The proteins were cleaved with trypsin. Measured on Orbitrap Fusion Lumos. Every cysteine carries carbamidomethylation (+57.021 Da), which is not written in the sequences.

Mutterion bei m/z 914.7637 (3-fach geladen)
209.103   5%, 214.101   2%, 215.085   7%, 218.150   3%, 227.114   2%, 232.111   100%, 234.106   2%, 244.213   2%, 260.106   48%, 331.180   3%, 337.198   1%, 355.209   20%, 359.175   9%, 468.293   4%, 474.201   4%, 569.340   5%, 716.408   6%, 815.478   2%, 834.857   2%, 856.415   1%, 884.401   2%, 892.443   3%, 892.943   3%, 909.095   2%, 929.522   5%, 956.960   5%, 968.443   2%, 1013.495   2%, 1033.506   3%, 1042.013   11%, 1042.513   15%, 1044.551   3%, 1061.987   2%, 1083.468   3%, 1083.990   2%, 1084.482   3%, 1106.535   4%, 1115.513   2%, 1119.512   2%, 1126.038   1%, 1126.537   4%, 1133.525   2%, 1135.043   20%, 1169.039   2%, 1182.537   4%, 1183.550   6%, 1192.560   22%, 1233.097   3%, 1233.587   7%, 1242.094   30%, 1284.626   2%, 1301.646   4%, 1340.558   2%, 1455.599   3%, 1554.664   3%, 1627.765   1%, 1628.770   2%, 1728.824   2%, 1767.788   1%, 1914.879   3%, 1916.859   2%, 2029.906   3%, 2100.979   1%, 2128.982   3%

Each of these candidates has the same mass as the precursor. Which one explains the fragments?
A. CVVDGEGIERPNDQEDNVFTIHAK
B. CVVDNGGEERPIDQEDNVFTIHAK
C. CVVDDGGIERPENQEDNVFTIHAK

(A)
For the b and y ions, the match counts are 22 for A, 15 for B and 15 for C.

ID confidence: near certain, 99%
Ions assigned:
| m/z | ion |
|---|---|
| 218.150 | y2 |
| 355.209 | y3 |
| 468.293 | y4 |
| 569.340 | y5 |
| 716.408 | y6 |
| 815.478 | y7 |
| 929.522 | y8 |
| 1044.551 | y9 |
| 1301.646 | y11 |
| 1627.765 | y14 |
| 892.443 | y15++ |
| 956.960 | y16++ |
| 1013.495 | y17++ |
| 1042.013 | y18++ |
| 1106.535 | y19++ |
| 1135.043 | y20++ |
| 1192.560 | y21++ |
| 1242.094 | y22++ |
| 260.106 | b2 |
| 359.175 | b3 |
| 474.201 | b4 |
| 1115.513 | b10 |
| 337.198 | y3-H2O |
| 1284.626 | y11-NH3 |
| 1033.506 | y18-NH3++ |
| 1126.038 | y20-H2O++ |
| 1126.537 | y20-NH3++ |
| 1183.550 | y21-H2O++ |
| 1233.097 | y22-H2O++ |
| 1233.587 | y22-NH3++ |
| 232.111 | a2 |
| 331.180 | a3 |
| 909.095 | precursor-NH3+++ |
| 209.103 | internal-HA |
| 892.943 | y15++ 13C |
| 1042.513 | y18++ 13C |
| 1628.770 | y14 13C |